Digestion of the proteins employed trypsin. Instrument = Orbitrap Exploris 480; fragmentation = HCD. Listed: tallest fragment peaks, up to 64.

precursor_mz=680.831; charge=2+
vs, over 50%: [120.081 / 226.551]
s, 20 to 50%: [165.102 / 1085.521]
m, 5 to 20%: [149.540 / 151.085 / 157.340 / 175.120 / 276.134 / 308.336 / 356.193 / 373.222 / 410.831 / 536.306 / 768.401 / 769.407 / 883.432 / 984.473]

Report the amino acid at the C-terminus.
R = arginine.

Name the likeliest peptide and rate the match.
#1 FQTTDFFTPTR [99%]

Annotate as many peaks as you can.
Imm-F = 120.081 | y1 = 175.120 | b2 = 276.134 | y3-NH3 = 356.193 | y3 = 373.222 | y6 = 768.401 | y7 = 883.432 | y8 = 984.473 | y9 = 1085.521

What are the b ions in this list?
b2.

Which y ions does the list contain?
y1, y3, y6, y7, y8 and y9.

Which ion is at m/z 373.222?
The ion y3 accounts for m/z 373.222: the last 3 residues (PTR), charge 1+.